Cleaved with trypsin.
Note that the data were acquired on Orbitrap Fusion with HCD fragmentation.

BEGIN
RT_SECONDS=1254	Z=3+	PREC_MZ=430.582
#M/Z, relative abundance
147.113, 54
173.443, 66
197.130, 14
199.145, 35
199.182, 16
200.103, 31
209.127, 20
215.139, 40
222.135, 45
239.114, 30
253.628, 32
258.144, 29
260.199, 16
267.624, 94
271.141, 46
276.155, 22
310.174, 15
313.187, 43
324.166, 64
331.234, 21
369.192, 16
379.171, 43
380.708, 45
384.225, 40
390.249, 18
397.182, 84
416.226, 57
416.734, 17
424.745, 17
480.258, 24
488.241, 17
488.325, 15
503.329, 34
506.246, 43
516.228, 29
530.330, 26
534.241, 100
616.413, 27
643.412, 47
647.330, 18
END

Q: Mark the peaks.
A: {"147.113": "y1+", "200.103": "int(AQ)", "239.114": "b2+", "260.199": "y2+", "267.624": "b5++", "271.141": "int(AQA)", "313.187": "int(LAQ)", "324.166": "b6++", "331.234": "y3+", "379.171": "b4-H2O+", "380.708": "b7++", "384.225": "int(LAQA)", "397.182": "b4+", "416.226": "b8++", "480.258": "b9++", "506.246": "a5+", "516.228": "b5-H2O+", "530.330": "y5+", "534.241": "b5+", "643.412": "y6+", "647.330": "b6+"}

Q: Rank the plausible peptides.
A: HTSAHILAQAIK (confident)

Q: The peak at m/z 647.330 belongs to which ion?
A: m/z 647.330 = b6+; the first 6 residues (HTSAHI), charge 1+.